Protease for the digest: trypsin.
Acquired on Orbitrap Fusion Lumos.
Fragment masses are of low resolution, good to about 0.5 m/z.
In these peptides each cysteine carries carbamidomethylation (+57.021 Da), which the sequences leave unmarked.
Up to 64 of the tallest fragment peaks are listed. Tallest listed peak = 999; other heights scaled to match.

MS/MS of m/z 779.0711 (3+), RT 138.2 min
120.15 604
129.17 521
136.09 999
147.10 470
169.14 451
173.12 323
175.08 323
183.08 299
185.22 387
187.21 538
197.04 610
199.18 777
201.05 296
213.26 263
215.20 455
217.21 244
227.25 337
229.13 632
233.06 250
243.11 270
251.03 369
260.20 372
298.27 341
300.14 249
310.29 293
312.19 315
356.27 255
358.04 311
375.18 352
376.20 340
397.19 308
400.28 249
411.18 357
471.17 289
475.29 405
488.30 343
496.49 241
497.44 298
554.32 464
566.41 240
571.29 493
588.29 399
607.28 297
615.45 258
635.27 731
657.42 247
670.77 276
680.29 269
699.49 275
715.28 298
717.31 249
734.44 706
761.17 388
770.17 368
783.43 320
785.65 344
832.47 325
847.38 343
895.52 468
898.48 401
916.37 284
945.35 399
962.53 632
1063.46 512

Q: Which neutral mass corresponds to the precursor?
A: 2334.191 Da, calculated as (m/z − 1.00728) × 3.

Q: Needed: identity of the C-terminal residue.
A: That is lysine (K).

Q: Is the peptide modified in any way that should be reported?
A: Yes. Modification entry: oxidation on M16.

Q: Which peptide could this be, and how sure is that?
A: YDPVIDELLDVTDLVM(+15.99)LDLK [firm, 99%]

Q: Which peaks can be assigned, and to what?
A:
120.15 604 none
129.17 521 none
136.09 999 imm(Y)
147.10 470 y1
169.14 451 none
173.12 323 none
175.08 323 none
183.08 299 none
185.22 387 none
187.21 538 none
197.04 610 none
199.18 777 none
201.05 296 none
213.26 263 none
215.20 455 none
217.21 244 none
227.25 337 none
229.13 632 none
233.06 250 none
243.11 270 y2-NH3
251.03 369 a2
260.20 372 y2
298.27 341 none
300.14 249 none
310.29 293 none
312.19 315 none
356.27 255 none
358.04 311 none
375.18 352 y3
376.20 340 none
397.19 308 none
400.28 249 none
411.18 357 none
471.17 289 y4-NH3
475.29 405 b4
488.30 343 y4
496.49 241 none
497.44 298 none
554.32 464 none
566.41 240 none
571.29 493 none
588.29 399 b5
607.28 297 none
615.45 258 none
635.27 731 y5
657.42 247 none
670.77 276 none
680.29 269 none
699.49 275 none
715.28 298 none
717.31 249 y6-NH3
734.44 706 y6
761.17 388 none
770.17 368 none
783.43 320 none
785.65 344 none
832.47 325 b7
847.38 343 y7
895.52 468 none
898.48 401 none
916.37 284 none
945.35 399 b8
962.53 632 y8
1063.46 512 y9